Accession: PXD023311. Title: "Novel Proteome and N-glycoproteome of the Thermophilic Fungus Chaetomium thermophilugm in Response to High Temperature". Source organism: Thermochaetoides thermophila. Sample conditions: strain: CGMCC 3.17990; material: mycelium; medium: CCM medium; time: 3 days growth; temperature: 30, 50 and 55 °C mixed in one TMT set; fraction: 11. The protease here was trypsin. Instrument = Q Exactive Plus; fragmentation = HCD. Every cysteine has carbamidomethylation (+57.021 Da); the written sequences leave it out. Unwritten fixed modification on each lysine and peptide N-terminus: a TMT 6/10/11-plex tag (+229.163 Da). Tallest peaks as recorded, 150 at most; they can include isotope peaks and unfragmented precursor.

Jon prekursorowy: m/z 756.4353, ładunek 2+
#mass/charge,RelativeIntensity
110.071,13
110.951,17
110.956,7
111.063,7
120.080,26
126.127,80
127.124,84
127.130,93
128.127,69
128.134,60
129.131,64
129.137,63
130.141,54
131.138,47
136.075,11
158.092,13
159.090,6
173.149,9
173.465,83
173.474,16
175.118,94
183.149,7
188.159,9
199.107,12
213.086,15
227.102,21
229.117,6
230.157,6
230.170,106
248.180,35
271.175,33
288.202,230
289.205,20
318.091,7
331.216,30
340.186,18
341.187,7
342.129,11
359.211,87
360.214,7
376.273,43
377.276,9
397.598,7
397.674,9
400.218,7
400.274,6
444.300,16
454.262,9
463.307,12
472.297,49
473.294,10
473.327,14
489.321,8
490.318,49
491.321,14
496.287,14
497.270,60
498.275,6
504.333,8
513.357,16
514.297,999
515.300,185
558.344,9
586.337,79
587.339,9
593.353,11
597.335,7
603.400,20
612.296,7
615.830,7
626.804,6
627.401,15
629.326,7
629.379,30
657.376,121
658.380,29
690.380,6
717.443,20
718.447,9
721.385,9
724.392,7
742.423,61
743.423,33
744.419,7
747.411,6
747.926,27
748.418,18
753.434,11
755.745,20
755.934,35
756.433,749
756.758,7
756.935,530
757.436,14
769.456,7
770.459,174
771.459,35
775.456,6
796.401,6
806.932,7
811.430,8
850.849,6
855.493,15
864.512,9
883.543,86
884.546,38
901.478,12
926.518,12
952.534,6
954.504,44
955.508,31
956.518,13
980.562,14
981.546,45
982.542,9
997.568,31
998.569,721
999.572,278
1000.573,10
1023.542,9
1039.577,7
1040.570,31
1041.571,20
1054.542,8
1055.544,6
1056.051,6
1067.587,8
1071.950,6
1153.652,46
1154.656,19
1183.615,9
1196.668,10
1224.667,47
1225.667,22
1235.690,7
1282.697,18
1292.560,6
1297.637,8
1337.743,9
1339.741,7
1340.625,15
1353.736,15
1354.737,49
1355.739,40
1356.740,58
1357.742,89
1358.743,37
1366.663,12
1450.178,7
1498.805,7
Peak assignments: 175.118: y1, 288.202: y2, 514.297: y4, 629.326: y5, 855.493: y7, 926.518: y8, 1040.570: y9, 1153.652: y10, 359.211: b1, 472.297: b2, 586.337: b3, 657.376: b4, 770.459: b5, 883.543: b6, 998.569: b7, 1224.667: b9, 1337.743: b10, 158.092: y1-NH3, 271.175: y2-NH3, 400.218: y3-NH3, 496.287: y4-H2O, 497.270: y4-NH3, 612.296: y5-NH3, 724.392: y6-H2O, 1023.542: y9-NH3, 753.434: b5-NH3, 980.562: b7-H2O, 981.546: b7-NH3, 331.216: a1, 444.300: a2, 558.344: a3, 629.379: a4, 1196.668: a9, 747.926: parent-NH3^2, 756.433: parent^2, 199.107: internal PE-CO, 213.086: internal DP, 227.102: internal PE, 229.117: internal ID, 340.186: internal PEL, 342.129: internal DPE, 230.170: tag ion, 126.127: reporter ion, 127.124: reporter ion, 127.130: reporter ion, 128.127: reporter ion, 128.134: reporter ion, 129.131: reporter ion, 129.137: reporter ion, 130.141: reporter ion, 131.138: reporter ion, 289.205: y2+i, 341.187: internal PEL+i, 360.214: b1+i, 498.275: y4-NH3+i, 515.300: y4+i, 587.339: b3+i, 658.380: b4+i, 756.935: parent^2+i, 757.436: parent^2+2i, 771.459: b5+i, 884.546: b6+i, 982.542: b7-NH3+i, 999.572: b7+i, 1000.573: b7+2i, 1041.571: y9+i, 1154.656: y10+i, 1225.667: b9+i
Hits:
1. ELNALIDPELR (0.99)
Monoisotopic mass: 1510.8558 Da | Mass error: +0.2 ppm | Explained intensity: 81% | Bond coverage: 9 of 10 | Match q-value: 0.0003 | Protein's organism: Chaetomium thermophilum | Stretches of unproven order: P8-E9